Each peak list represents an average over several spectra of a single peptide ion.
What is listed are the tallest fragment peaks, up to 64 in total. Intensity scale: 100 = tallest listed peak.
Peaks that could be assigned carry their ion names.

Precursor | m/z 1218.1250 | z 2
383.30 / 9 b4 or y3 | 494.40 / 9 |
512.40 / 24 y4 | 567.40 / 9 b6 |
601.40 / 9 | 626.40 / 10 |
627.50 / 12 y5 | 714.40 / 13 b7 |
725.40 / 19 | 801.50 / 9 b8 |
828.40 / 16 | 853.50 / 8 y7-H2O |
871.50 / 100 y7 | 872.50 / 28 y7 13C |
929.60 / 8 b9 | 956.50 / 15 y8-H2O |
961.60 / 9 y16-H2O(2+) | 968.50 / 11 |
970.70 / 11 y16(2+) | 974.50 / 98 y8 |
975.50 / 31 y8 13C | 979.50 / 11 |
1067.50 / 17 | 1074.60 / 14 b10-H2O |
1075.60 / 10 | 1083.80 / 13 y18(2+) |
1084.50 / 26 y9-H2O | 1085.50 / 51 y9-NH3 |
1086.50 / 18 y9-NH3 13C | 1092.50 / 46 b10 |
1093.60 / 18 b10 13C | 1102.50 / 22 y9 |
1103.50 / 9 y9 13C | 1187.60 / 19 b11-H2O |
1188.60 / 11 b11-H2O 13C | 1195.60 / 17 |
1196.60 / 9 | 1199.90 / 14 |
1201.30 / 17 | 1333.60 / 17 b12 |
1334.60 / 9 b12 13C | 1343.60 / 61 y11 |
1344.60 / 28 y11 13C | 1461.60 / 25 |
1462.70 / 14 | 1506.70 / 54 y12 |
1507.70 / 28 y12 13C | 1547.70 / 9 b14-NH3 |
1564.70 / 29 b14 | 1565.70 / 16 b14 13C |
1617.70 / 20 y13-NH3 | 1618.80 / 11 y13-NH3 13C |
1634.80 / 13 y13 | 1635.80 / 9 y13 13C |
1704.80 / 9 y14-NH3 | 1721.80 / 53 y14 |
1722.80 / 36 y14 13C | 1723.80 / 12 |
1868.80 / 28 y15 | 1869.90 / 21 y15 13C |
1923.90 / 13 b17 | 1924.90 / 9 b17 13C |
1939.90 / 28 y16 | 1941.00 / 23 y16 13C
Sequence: GLVLIAFSQYLQQCPFDEHVK
Est. probability: 99%
Other possibilities: -
Modified residues: none | Calculated monoisotopic mass: 2434.2355 Da | Protein match: Albumin (ALB, P02769) | Position in protein: 45-65

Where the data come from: Species: Bos taurus. MS2 fragmentation method: CID. The fragment scans are low resolution (about ±0.5 m/z).